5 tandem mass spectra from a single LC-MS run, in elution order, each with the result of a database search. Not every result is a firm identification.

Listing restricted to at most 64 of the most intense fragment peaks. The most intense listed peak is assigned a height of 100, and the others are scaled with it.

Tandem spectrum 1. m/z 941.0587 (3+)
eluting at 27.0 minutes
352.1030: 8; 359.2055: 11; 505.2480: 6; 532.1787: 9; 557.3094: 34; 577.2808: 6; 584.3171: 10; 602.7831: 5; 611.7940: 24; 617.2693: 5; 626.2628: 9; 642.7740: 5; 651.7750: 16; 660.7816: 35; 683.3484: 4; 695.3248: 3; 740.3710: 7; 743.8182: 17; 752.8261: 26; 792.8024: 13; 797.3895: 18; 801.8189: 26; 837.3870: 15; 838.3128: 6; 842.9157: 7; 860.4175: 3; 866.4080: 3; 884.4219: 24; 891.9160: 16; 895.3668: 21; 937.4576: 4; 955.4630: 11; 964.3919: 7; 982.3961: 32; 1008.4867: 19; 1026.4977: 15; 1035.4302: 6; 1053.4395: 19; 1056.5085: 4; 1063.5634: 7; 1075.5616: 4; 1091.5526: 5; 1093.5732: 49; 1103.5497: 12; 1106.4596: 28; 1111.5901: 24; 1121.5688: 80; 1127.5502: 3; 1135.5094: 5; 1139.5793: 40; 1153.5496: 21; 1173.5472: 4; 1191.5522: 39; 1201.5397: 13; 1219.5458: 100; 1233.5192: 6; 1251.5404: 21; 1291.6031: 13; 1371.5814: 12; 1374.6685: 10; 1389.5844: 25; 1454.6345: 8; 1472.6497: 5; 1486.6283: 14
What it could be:
* ATASPRPSS(+79.97)GNIPSS(+79.97)PTASGGGS(+79.97)PTSPR - more likely than not
Measured neutral mass: 2820.154 Da
Assignments:
352.1030: 8 "?"; 359.2055: 11 "y3"; 505.2480: 6 "?"; 532.1787: 9 "?"; 557.3094: 34 "y5"; 577.2808: 6 "y13-H3PO4²⁺"; 584.3171: 10 "b6"; 602.7831: 5 "?"; 611.7940: 24 "?"; 617.2693: 5 "y13-H2O²⁺"; 626.2628: 9 "y13²⁺"; 642.7740: 5 "?"; 651.7750: 16 "?"; 660.7816: 35 "y14-H3PO4²⁺"; 683.3484: 4 "y7-H3PO4"; 695.3248: 3 "?"; 740.3710: 7 "y8-H3PO4"; 743.8182: 17 "?"; 752.8261: 26 "y16-H3PO4²⁺"; 792.8024: 13 "y16-H2O²⁺"; 797.3895: 18 "y9-H3PO4"; 801.8189: 26 "y16²⁺"; 837.3870: 15 "?"; 838.3128: 6 "?"; 842.9157: 7 "?"; 860.4175: 3 "?"; 866.4080: 3 "?"; 884.4219: 24 "y10-H3PO4"; 891.9160: 16 "?"; 895.3668: 21 "y9"; 937.4576: 4 "?"; 955.4630: 11 "y11-H3PO4"; 964.3919: 7 "y10-H2O"; 982.3961: 32 "y10"; 1008.4867: 19 "b11-H3PO4"; 1026.4977: 15 "?"; 1035.4302: 6 "y11-H2O"; 1053.4395: 19 "y11"; 1056.5085: 4 "y12-H3PO4"; 1063.5634: 7 "?"; 1075.5616: 4 "?"; 1091.5526: 5 "?"; 1093.5732: 49 "?"; 1103.5497: 12 "?"; 1106.4596: 28 "b11"; 1111.5901: 24 "?"; 1121.5688: 80 "b12-H3PO4"; 1127.5502: 3 "?"; 1135.5094: 5 "?"; 1139.5793: 40 "?"; 1153.5496: 21 "y13-H3PO4"; 1173.5472: 4 "?"; 1191.5522: 39 "a12"; 1201.5397: 13 "b12-H2O"; 1219.5458: 100 "b12"; 1233.5192: 6 "y13-H2O"; 1251.5404: 21 "y13"; 1291.6031: 13 "?"; 1371.5814: 12 "?"; 1374.6685: 10 "?"; 1389.5844: 25 "?"; 1454.6345: 8 "?"; 1472.6497: 5 "b15-H3PO4"; 1486.6283: 14 "?"

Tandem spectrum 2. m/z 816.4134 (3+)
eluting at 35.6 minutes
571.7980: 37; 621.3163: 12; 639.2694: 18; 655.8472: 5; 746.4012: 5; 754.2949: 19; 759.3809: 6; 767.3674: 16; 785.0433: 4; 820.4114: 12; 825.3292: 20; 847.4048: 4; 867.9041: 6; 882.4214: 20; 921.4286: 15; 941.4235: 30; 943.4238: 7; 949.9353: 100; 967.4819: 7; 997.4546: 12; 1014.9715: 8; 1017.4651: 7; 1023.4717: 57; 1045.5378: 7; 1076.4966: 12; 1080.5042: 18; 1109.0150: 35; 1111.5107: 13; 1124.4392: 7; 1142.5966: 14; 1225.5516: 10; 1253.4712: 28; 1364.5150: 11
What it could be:
* AKSELTLT(+79.97)PDPAPPMAHSPLHR with an M+1 precursor - less likely
* AKS(+79.97)ELTLTPDPAPPMAHSPLHR with an M+1 precursor - less likely
* AKSELT(+79.97)LTPDPAPPMAHSPLHR with an M+1 precursor - less likely
The fragments leave the site open.
Measured neutral mass: 2446.218 Da (M+1 peak)
Assignments under the best match:
571.7980: 37 "y10²⁺"; 621.3163: 12 "?"; 639.2694: 18 "?"; 655.8472: 5 "y12²⁺"; 746.4012: 5 "y6"; 754.2949: 19 "?"; 759.3809: 6 "?"; 767.3674: 16 "?"; 785.0433: 4 "?"; 820.4114: 12 "?"; 825.3292: 20 "?"; 847.4048: 4 "?"; 867.9041: 6 "?"; 882.4214: 20 "?"; 921.4286: 15 "?"; 941.4235: 30 "?"; 943.4238: 7 "?"; 949.9353: 100 "?"; 967.4819: 7 "?"; 997.4546: 12 "?"; 1014.9715: 8 "?"; 1017.4651: 7 "?"; 1023.4717: 57 "?"; 1045.5378: 7 "y9"; 1076.4966: 12 "?"; 1080.5042: 18 "y19²⁺"; 1109.0150: 35 "?"; 1111.5107: 13 "?"; 1124.4392: 7 "?"; 1142.5966: 14 "y10"; 1225.5516: 10 "?"; 1253.4712: 28 "?"; 1364.5150: 11 "?"

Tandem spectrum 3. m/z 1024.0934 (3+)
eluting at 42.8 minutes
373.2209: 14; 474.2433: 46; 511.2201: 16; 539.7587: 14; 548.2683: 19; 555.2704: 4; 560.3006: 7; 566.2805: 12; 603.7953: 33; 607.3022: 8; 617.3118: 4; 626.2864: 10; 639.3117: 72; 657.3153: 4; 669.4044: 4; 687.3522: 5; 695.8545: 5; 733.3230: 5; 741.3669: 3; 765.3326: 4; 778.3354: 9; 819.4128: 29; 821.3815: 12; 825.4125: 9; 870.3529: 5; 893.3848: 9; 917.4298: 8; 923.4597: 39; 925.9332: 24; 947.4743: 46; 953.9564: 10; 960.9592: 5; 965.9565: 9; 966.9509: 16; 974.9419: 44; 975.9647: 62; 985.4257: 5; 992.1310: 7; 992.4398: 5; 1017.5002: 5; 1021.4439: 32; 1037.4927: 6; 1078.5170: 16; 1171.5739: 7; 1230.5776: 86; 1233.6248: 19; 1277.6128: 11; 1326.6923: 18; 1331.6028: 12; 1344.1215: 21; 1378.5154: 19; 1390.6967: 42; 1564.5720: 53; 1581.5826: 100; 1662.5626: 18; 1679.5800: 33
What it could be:
* M(+15.99)LPHAPGVQMQAIPEDAVHEDS(+79.97)GDEDGE - highly likely
Modifications: oxidation on M1 and phosphorylation on S22; Theoretical neutral mass: 3069.2369 Da; Mass error: +7.0 ppm; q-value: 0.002; Measured neutral mass: 3069.258 Da
Assignments:
373.2209: 14 "?"; 474.2433: 46 "b9²⁺"; 511.2201: 16 "?"; 539.7587: 14 "b10²⁺"; 548.2683: 19 "b5-H2O"; 555.2704: 4 "?"; 560.3006: 7 "?"; 566.2805: 12 "b5"; 603.7953: 33 "b11²⁺"; 607.3022: 8 "?"; 617.3118: 4 "?"; 626.2864: 10 "?"; 639.3117: 72 "b12²⁺"; 657.3153: 4 "?"; 669.4044: 4 "?"; 687.3522: 5 "b13-NH3²⁺"; 695.8545: 5 "b13²⁺"; 733.3230: 5 "?"; 741.3669: 3 "?"; 765.3326: 4 "?"; 778.3354: 9 "?"; 819.4128: 29 "b8"; 821.3815: 12 "?"; 825.4125: 9 "?"; 870.3529: 5 "?"; 893.3848: 9 "?"; 917.4298: 8 "?"; 923.4597: 39 "?"; 925.9332: 24 "?"; 947.4743: 46 "b9"; 953.9564: 10 "?"; 960.9592: 5 "?"; 965.9565: 9 "?"; 966.9509: 16 "?"; 974.9419: 44 "?"; 975.9647: 62 "?"; 985.4257: 5 "?"; 992.1310: 7 "?"; 992.4398: 5 "?"; 1017.5002: 5 "?"; 1021.4439: 32 "?"; 1037.4927: 6 "?"; 1078.5170: 16 "b10"; 1171.5739: 7 "?"; 1230.5776: 86 "?"; 1233.6248: 19 "?"; 1277.6128: 11 "b12"; 1326.6923: 18 "b13-CH4SO"; 1331.6028: 12 "?"; 1344.1215: 21 "?"; 1378.5154: 19 "?"; 1390.6967: 42 "b13"; 1564.5720: 53 "?"; 1581.5826: 100 "?"; 1662.5626: 18 "y15-H2O"; 1679.5800: 33 "?"

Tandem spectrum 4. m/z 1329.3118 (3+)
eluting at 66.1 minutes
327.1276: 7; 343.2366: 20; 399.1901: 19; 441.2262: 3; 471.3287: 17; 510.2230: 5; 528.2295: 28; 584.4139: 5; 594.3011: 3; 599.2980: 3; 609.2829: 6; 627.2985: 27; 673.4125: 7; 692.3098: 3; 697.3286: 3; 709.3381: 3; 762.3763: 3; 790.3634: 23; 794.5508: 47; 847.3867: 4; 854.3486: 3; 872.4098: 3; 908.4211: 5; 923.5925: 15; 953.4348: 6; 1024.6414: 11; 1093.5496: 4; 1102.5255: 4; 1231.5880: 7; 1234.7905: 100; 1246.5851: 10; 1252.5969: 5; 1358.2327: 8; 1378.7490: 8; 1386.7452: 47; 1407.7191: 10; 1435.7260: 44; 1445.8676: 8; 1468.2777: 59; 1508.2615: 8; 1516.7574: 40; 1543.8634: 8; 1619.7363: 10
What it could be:
* YYPTAEEVYGPEVETIVQ(+0.98)EEDT(+79.97)QPLTEPIIKPVK - more likely than not
* YYPTAEEVYGPEVETIVQEEDT(+79.97)QPLTEPIIKPVK with an M+1 precursor - less likely
* YYPTAEEVYGPEVETIVQEEDT(+79.97)Q(+0.98)PLTEPIIKPVK - less likely
The 1 Da shift has two readings: isotope or deamidation.
Measured neutral mass: 3984.914 Da
Assignments under the best match:
327.1276: 7 "b2"; 343.2366: 20 "y3"; 399.1901: 19 "internal PTAE"; 441.2262: 3 "?"; 471.3287: 17 "y4"; 510.2230: 5 "?"; 528.2295: 28 "internal PTAEE"; 584.4139: 5 "y5"; 594.3011: 3 "?"; 599.2980: 3 "?"; 609.2829: 6 "?"; 627.2985: 27 "internal PTAEEV"; 673.4125: 7 "y12-NH3²⁺"; 692.3098: 3 "?"; 697.3286: 3 "?"; 709.3381: 3 "?"; 762.3763: 3 "?"; 790.3634: 23 "?"; 794.5508: 47 "y7"; 847.3867: 4 "?"; 854.3486: 3 "b7"; 872.4098: 3 "?"; 908.4211: 5 "?"; 923.5925: 15 "y8"; 953.4348: 6 "b8"; 1024.6414: 11 "y9"; 1093.5496: 4 "?"; 1102.5255: 4 "?"; 1231.5880: 7 "?"; 1234.7905: 100 "y11"; 1246.5851: 10 "?"; 1252.5969: 5 "?"; 1358.2327: 8 "y24-H3PO4²⁺"; 1378.7490: 8 "?"; 1386.7452: 47 "y25-H3PO4²⁺"; 1407.7191: 10 "?"; 1435.7260: 44 "y25²⁺"; 1445.8676: 8 "y13-H3PO4"; 1468.2777: 59 "y26-H3PO4²⁺"; 1508.2615: 8 "y26-H2O²⁺"; 1516.7574: 40 "?"; 1543.8634: 8 "y13"; 1619.7363: 10 "?"

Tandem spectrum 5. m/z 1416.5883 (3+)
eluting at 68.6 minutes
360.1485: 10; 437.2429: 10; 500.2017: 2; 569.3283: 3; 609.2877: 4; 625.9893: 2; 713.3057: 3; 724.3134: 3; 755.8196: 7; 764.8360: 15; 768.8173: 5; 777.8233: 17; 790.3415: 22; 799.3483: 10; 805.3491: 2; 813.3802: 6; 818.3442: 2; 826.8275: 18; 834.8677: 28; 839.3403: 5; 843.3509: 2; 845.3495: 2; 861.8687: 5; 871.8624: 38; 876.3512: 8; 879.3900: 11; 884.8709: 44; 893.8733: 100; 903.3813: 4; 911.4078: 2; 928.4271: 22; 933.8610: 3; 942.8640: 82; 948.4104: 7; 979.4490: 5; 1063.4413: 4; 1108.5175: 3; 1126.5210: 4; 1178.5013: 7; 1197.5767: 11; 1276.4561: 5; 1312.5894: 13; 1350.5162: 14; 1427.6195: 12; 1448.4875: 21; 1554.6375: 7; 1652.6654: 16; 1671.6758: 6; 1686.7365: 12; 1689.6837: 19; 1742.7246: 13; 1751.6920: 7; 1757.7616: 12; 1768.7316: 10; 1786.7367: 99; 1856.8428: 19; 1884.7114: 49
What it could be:
* LGLGIDEDDPTADDTSAAVTEEM(+15.99)PPLEGDDDTS(+79.97)RMEEVD with an M+1 precursor - about even
* LGLGIDEDDPTADDTSAAVTEEM(+15.99)PPLEGDDDT(+79.97)SRMEEVD with an M+1 precursor - less likely
The fragments leave the site open.
Measured neutral mass: 4246.743 Da (M+1 peak)
Assignments under the best match:
360.1485: 10 "?"; 437.2429: 10 "internal PPLE"; 500.2017: 2 "internal PTADD"; 569.3283: 3 "b6"; 609.2877: 4 "internal PPLEGD"; 625.9893: 2 "?"; 713.3057: 3 "?"; 724.3134: 3 "?"; 755.8196: 7 "?"; 764.8360: 15 "?"; 768.8173: 5 "?"; 777.8233: 17 "?"; 790.3415: 22 "?"; 799.3483: 10 "?"; 805.3491: 2 "?"; 813.3802: 6 "?"; 818.3442: 2 "?"; 826.8275: 18 "?"; 834.8677: 28 "?"; 839.3403: 5 "?"; 843.3509: 2 "?"; 845.3495: 2 "y15-H3PO4²⁺"; 861.8687: 5 "?"; 871.8624: 38 "?"; 876.3512: 8 "?"; 879.3900: 11 "?"; 884.8709: 44 "?"; 893.8733: 100 "y16-H3PO4²⁺"; 903.3813: 4 "?"; 911.4078: 2 "?"; 928.4271: 22 "b9"; 933.8610: 3 "y16-H2O²⁺"; 942.8640: 82 "y16²⁺"; 948.4104: 7 "y8-H3PO4"; 979.4490: 5 "?"; 1063.4413: 4 "y9-H3PO4"; 1108.5175: 3 "b11-H2O"; 1126.5210: 4 "b11"; 1178.5013: 7 "?"; 1197.5767: 11 "b12"; 1276.4561: 5 "?"; 1312.5894: 13 "b13"; 1350.5162: 14 "y12-H3PO4"; 1427.6195: 12 "b14"; 1448.4875: 21 "y12"; 1554.6375: 7 "?"; 1652.6654: 16 "?"; 1671.6758: 6 "?"; 1686.7365: 12 "b17"; 1689.6837: 19 "y15-H3PO4"; 1742.7246: 13 "?"; 1751.6920: 7 "?"; 1757.7616: 12 "b18"; 1768.7316: 10 "?"; 1786.7367: 99 "y16-H3PO4"; 1856.8428: 19 "b19"; 1884.7114: 49 "y16"

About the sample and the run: Biological source: Homo sapiens. This study builds and validates an enrichment method, Response Marker Enrichment Analysis, for inferring the effects of drugs on cancer cells from proteomics data. In this phosphoproteomics set, three acute myeloid leukaemia cell lines (P31/FUJ, MV4-11, HL-60) were treated with cytarabine for 2, 6 or 24 hours or left as controls, in triplicate, to build compound activity marker signatures. The sample: strain: P31/FUJ; material: acute myeloid leukaemia cell line cells; health: acute myeloid leukaemia; extract: phosphopeptide enrichment (TiO2). Enzyme used for proteolysis: trypsin. The mass spectrometer used for acquisition was Q Exactive.